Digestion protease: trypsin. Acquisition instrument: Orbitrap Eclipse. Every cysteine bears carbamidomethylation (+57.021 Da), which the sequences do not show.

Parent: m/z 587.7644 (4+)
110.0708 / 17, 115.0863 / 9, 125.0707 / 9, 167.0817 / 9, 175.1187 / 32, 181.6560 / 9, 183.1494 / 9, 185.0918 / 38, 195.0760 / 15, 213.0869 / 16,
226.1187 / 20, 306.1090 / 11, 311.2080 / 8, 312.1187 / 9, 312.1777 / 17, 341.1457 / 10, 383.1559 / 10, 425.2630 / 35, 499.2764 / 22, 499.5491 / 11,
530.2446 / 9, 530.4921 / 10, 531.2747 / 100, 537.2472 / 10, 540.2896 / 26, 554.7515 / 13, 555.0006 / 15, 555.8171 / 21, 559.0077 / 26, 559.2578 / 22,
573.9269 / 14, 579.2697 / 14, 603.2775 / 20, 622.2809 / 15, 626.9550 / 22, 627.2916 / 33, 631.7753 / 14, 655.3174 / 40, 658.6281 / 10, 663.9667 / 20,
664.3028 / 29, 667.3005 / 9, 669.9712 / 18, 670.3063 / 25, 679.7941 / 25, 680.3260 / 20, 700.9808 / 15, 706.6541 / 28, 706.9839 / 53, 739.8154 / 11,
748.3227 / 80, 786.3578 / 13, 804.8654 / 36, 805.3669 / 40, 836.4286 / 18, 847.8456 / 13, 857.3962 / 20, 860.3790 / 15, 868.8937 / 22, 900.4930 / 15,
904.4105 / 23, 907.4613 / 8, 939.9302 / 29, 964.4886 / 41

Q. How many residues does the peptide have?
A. The peptide has 20 residues.

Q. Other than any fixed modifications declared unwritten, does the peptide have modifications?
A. The answer is no.

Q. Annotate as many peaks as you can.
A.
175.1187 y1
312.1777 y2
425.2630 y3
540.2896 y4
655.3174 y5
786.3578 y6
857.3962 y7
622.2809 y10 2+
679.7941 y11 2+
748.3227 y12 2+
804.8654 y13 2+
868.8937 y14 2+
904.4105 y15 2+
603.2775 y15 3+
939.9302 y16 2+
626.9550 y16 3+
669.9712 y17 3+
559.0077 y19 4+
213.0869 b2
341.1457 b3
739.8154 y12-NH3 2+
860.3790 y14-NH3 2+
195.0760 b2-H2O
185.0918 a2
226.1187 int(PQ)
110.0708 H immonium
559.2578 y19 4+ iso1
627.2916 y16 3+ iso1
670.3063 y17 3+ iso1
805.3669 y13 2+ iso1

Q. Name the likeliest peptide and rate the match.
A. DPQEAAQLHDRDDAMDDLHR, very high